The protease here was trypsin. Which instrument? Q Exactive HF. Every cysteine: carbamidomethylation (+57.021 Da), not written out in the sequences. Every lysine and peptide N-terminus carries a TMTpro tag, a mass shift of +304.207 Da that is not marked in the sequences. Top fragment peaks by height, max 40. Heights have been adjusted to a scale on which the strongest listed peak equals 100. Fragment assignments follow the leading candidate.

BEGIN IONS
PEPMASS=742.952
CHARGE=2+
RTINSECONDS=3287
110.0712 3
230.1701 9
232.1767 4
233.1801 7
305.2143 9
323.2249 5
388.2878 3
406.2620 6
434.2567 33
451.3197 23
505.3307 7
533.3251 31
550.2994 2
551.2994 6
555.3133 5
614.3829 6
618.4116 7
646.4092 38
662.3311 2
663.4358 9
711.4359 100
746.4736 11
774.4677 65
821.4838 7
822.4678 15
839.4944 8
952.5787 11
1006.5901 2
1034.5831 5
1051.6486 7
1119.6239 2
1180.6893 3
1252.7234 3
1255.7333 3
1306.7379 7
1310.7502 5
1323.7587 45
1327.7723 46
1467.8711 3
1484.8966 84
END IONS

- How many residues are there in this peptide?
  The peptide is 7 residues long.

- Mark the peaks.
  cleaved tag = 305.2143 | a1 = 406.2620 | b1 = 434.2567 | y1 = 451.3197 | a2 = 505.3307 | b2 = 533.3251 | y2 = 614.3829 | a3 = 618.4116 | b3 = 646.4092 | y3 = 711.4359 | a4 = 746.4736 | b4 = 774.4677 | y4-18 = 821.4838 | y4-17 = 822.4678 | y4 = 839.4944 | y5 = 952.5787 | a6 = 1006.5901 | b6 = 1034.5831 | y6 = 1051.6486 | parent = 1484.8966

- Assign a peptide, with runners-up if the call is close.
  EVLQPYK
Assignment confidence: almost certain

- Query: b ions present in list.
  b1, b2, b3, b4 and b6.

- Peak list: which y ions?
  y1, y2, y3, y4, y5 and y6.

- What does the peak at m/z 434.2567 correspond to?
  The signal at m/z 434.2567 is annotated b1: the first residue (E), charge 1+.